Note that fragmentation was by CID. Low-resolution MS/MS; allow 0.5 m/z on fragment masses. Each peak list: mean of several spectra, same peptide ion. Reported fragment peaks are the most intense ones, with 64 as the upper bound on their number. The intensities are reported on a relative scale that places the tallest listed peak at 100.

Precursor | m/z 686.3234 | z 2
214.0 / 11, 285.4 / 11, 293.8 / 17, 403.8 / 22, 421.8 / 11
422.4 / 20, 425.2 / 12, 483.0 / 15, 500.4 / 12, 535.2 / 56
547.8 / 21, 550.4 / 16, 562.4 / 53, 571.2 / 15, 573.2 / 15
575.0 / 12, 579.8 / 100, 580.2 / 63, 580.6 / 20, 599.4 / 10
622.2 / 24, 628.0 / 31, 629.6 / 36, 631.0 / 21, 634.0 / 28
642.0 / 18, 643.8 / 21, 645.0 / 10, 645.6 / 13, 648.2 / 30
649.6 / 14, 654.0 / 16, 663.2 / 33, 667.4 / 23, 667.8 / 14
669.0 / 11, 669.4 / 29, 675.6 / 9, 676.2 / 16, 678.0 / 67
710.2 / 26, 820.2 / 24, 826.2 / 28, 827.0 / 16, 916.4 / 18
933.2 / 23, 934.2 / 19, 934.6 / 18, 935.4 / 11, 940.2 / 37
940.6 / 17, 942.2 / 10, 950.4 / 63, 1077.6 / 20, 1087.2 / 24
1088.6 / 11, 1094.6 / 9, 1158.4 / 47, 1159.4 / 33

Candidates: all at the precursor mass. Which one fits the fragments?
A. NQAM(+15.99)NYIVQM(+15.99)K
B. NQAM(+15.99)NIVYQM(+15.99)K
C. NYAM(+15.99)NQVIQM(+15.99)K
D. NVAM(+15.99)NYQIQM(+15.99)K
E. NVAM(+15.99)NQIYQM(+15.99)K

D: NVAM(+15.99)NYQIQM(+15.99)K. Count the b and y ions that match: 6 for A, 5 for B, 8 for C, 13 for D and 11 for E.

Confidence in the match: 99%
Fragment assignments: b2 = 214.0; y2 = 293.8; y4 = 535.2; y9^2 = 579.8; y10^2 = 629.6; y5 = 663.2; precursor-NH3^2 = 678.0; b7-NH3 = 820.2; y6 = 826.2; b8-NH3 = 933.2; y7 = 940.2; b8 = 950.4; y8 = 1087.2; y9 = 1158.4; y9 isotope = 1159.4